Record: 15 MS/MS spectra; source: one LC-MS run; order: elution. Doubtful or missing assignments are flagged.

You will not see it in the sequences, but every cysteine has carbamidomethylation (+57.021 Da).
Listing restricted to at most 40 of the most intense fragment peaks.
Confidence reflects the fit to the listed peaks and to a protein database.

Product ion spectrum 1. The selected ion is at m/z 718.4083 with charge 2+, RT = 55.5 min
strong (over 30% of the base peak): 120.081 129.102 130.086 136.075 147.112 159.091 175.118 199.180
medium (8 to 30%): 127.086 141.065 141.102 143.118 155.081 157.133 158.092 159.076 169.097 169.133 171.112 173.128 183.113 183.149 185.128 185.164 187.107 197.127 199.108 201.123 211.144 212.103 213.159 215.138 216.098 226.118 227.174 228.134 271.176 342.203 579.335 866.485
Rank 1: IIDVQSLSPVHAR at M+1
Certainty: tentative, 50%
Competing matches: other (tentative, 50%)
Fragment matches:
175.12: y1 +R
579.34: y5
866.49: y8 +SLS
227.17: b2 +II
342.20: b3 +D
158.09: y1-NH3
199.18: a2

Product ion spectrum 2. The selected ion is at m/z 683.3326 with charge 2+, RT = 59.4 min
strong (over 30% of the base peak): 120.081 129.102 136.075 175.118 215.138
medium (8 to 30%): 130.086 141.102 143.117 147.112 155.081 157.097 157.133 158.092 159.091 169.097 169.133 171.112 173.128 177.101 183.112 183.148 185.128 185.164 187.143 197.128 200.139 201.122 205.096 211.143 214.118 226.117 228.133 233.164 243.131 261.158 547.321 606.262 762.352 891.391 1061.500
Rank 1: FGVGLEGVAACER at M+1
Certainty: firm, 99%
Competing matches: none close
Cleavages seen: 6 of 12 | Residues the ladder does not order: F1-G2, V3-L5, G7-V8, A9-C11
Fragment matches:
175.12: y1 +R
606.26: y5
762.35: y7 +GV
891.39: y8 +E
205.10: b2 +FG
1061.50: b11
158.09: y1-NH3
177.10: a2
214.12: GVG internal
228.13: GVA internal
120.08: Imm-F

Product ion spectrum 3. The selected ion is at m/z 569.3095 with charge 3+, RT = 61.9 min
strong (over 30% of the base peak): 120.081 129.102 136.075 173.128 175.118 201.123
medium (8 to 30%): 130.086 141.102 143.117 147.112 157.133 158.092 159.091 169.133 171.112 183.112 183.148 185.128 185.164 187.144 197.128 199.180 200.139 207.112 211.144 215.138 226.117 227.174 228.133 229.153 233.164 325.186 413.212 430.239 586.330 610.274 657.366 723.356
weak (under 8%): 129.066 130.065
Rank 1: AHGGMGVLLGGVAGVPSAR
Certainty: good, 90%
Competing matches: none close
Cleavages seen: 6 of 18 | Residues the ladder does not order: A1-V7, L9-V12, G14-V15, P16-A18
Fragment matches:
175.12: y1 +R
430.24: y4 +PSA
586.33: y6 +GV
657.37: y7 +A
610.27: b7
723.36: b8 +L
158.09: y1-NH3
413.21: y4-NH3
207.11: y4-NH3 2+

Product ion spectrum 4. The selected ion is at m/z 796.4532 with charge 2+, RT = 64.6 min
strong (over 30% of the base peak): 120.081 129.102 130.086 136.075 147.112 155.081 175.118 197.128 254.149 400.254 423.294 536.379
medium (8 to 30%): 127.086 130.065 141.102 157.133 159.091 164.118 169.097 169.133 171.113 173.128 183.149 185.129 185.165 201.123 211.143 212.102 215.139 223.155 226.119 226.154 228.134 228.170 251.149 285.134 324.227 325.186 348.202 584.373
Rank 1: VPLHFINADIAPGVK at M+1
Certainty: speculative, 35%
Competing matches: other (fair, 65%)
Fragment matches:
147.11: y1 +K
400.25: y4 +PGV
584.37: y6 +IA
197.13: b2 +VP
129.10: y1-H2O
130.09: y1-NH3
228.17: y2-H2O
169.13: a2
226.12: APG internal
254.15: PGV internal
325.19: APGV internal
348.20: PLH internal
120.08: Imm-F

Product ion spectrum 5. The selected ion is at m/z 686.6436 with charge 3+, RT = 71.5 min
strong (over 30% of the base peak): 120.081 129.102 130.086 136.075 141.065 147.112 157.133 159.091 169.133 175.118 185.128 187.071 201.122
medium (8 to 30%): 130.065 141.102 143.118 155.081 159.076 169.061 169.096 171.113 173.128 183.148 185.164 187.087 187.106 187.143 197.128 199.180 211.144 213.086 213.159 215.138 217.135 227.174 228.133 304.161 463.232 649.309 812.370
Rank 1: none found

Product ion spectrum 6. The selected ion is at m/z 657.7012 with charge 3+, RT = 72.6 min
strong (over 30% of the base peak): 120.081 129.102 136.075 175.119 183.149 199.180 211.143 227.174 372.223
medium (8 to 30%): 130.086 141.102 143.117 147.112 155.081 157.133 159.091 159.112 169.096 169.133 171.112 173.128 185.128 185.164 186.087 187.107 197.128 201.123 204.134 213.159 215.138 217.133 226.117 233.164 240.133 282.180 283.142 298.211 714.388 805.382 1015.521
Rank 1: ANMQKPIVGFIAGVTAPAGK at M+1
Certainty: tentative, 55%
Competing matches: other (tentative, 45%)
Fragment matches:
147.11: y1 +K
204.13: y2 +G
372.22: y4 +PA
186.09: b2 +AN
129.10: y1-H2O
130.09: y1-NH3
187.11: y2-NH3
226.12: PAG internal
240.13: APA internal
120.08: Imm-F

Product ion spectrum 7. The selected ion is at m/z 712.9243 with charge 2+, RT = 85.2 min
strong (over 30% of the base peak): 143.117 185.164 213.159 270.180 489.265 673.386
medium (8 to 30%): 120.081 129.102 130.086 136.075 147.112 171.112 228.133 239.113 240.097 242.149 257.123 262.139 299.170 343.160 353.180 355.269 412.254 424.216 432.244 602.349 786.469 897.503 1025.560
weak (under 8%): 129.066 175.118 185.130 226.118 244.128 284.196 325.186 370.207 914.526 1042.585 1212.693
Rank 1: VLGIQQIAIGGLDK
Certainty: fair, 75%
Competing matches: other (speculative, 25%)
Fragment matches:
147.11: y1 +K
262.14: y2 +D
432.24: y4 +GL
489.27: y5 +G
602.35: y6 +I
673.39: y7 +A
786.47: y8 +I
914.53: y9 +Q
1042.59: y10 +Q
1212.69: y12 +GI
213.16: b2 +VL
270.18: b3 +G
129.10: y1-H2O
130.09: y1-NH3
244.13: y2-H2O
897.50: y9-NH3
1025.56: y10-NH3
185.16: a2
143.12: LG-CO internal
171.11: LG internal
185.13: IA internal
228.13: IGG internal
242.15: IQ internal
257.12: QQ internal
284.20: LGI internal
299.17: GIQ internal
343.16: GGLD internal
370.21: IQQ internal
412.25: LGIQ internal

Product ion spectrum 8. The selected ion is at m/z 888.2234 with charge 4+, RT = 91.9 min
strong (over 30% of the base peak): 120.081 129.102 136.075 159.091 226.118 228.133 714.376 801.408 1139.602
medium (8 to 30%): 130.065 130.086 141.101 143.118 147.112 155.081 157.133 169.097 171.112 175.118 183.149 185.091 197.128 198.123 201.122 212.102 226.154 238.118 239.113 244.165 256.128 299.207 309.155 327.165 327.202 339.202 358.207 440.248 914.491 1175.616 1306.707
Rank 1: VAGVVGHLNSGTTIPASAIYNQSGLPQISPSATNPK at M+3
Certainty: good, 85%
Competing matches: other (speculative, 15%)
Cleavages seen: 11 of 35 | Residues the ladder does not order: V1-A2, V5-I14, P15-L25, P26-Q27, P30-T33
Fragment matches:
147.11: y1 +K
244.17: y2 +P
358.21: y3 +N
714.38: y7
801.41: y8 +S
914.49: y9 +I
1139.60: y11 +PQ
171.11: b2 +VA
228.13: b3 +G
327.20: b4 +V
1306.71: b14
129.10: y1-H2O
130.09: y1-NH3
226.15: y2-H2O
1175.62: b13-H2O
143.12: a2
299.21: a4
238.12: PAS-H2O internal
256.13: PAS internal
327.17: PASA internal
339.20: LPQ internal
440.25: PASAI internal
136.08: Imm-Y

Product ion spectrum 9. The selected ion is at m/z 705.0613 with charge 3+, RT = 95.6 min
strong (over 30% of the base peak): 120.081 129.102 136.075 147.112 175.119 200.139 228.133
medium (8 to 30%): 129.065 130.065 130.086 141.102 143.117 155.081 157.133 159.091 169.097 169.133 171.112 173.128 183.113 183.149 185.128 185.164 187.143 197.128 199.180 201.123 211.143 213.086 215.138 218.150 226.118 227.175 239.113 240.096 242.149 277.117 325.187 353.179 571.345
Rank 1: unknown

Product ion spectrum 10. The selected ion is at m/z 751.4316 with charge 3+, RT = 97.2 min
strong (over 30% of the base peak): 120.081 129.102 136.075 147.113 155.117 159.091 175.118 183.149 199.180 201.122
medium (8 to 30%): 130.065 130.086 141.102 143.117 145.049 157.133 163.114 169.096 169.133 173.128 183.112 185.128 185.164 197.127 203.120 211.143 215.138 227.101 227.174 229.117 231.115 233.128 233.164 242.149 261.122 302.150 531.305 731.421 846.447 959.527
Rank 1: VMAIKPEILQGIIDTVPMKR
Certainty: good, 90%
Competing matches: none close
Cleavages seen: 7 of 19 | Residues the ladder does not order: V1-M2, I4-I12, T15-V16, P17-K19
Fragment matches:
175.12: y1 +R
531.31: y4 +PMK
731.42: y6 +TV
846.45: y7 +D
959.53: y8 +I
231.12: b2 +VM
302.15: b3 +A
203.12: a2

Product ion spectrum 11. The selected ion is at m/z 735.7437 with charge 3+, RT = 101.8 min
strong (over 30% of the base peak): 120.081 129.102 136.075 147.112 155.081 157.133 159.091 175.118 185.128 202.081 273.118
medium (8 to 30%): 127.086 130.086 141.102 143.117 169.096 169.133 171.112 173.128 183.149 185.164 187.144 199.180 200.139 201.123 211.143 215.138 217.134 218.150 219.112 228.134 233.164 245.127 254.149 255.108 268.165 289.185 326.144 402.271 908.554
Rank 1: AINSAIFPGLQGGPLMHVIAAK
Certainty: tentative, 60%
Competing matches: other (tentative, 40%)
Fragment matches:
147.11: y1 +K
218.15: y2 +A
289.19: y3 +A
402.27: y4 +I
185.13: b2 +AI
129.10: y1-H2O
130.09: y1-NH3
200.14: y2-H2O
201.12: y2-NH3
157.13: a2
255.11: NSA-H2O internal
268.17: PGL internal
273.12: NSA internal
120.08: Imm-F

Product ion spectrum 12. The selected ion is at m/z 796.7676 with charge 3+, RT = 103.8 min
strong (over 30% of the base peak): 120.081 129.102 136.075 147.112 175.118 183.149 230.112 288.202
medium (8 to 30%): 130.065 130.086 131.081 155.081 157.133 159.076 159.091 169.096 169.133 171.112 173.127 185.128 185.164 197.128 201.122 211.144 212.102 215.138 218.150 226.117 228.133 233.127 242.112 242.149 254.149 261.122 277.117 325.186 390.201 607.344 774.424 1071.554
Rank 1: SATQIKPGVATGDELQAIFELAK at M+1
Certainty: tentative, 60%
Competing matches: other (tentative, 40%)
Fragment matches:
147.11: y1 +K
218.15: y2 +A
607.34: y5 +FEL
159.08: b2 +SA
129.10: y1-H2O
130.09: y1-NH3
201.12: y2-NH3
774.42: y7-NH3
242.11: b3-H2O
131.08: a2
212.10: ATG-H2O internal
228.13: GVA internal
230.11: ATG internal
254.15: PGV internal
325.19: PGVA internal
390.20: IFE internal
120.08: Imm-F

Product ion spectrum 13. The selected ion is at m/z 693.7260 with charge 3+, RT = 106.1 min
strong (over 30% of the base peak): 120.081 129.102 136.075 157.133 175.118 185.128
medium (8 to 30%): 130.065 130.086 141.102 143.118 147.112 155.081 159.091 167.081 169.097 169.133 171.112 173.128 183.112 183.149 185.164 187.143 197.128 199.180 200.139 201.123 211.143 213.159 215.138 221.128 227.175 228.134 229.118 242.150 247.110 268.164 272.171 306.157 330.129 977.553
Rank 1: ALTFDDVLLIPAHSTVLPR at M+1
Certainty: tentative, 45%
Competing matches: other (tentative, 55%)
Fragment matches:
175.12: y1 +R
272.17: y2 +P
977.55: y9
185.13: b2 +AL
268.16: b3-H2O
157.13: a2
306.16: PAH internal
330.13: DDV internal
120.08: Imm-F

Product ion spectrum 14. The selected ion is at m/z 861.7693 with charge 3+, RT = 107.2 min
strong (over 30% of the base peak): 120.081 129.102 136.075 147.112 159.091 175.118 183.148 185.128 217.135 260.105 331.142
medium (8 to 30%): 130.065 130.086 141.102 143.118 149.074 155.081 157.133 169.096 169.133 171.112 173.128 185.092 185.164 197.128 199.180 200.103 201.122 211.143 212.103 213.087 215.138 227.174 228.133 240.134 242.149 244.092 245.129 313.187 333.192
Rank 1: none found

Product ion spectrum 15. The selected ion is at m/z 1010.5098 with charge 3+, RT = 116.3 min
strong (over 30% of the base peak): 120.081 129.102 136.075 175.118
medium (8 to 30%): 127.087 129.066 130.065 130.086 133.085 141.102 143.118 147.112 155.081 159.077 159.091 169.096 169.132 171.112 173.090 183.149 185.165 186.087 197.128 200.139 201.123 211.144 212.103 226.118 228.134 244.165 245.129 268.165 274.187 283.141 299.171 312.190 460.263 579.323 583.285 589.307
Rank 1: SIAHGLPASPGAATGQIVFFADEAEEWVR at M+3
Certainty: tentative, 50%
Competing matches: other (tentative, 50%)
Fragment matches:
175.12: y1 +R
274.19: y2 +V
460.26: y3 +W
589.31: y4 +E
201.12: b2 +SI
579.32: b6
244.17: a3
226.12: PGA internal
268.17: GLP internal
299.17: GQI internal
120.08: Imm-F
159.09: Imm-W

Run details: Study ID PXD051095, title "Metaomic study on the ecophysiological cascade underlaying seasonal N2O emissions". Long-term metaproteomics, resolved with metagenomes, was combined with ex situ kinetic tests to study the ecophysiology of a nitrous oxide (N2O)-emitting wastewater treatment plant community across seasons. The aim was to find the environmental and operational triggers of nitrification imbalance that lead to N2O emissions. Runs are activated sludge biomass samples collected over time. The sample: organism: wastewater treatment plant microbial community; extract: total protein, tryptic peptides. Cleavage enzyme: trypsin. The spectra come from Q Exactive Plus, and fragmentation was by HCD.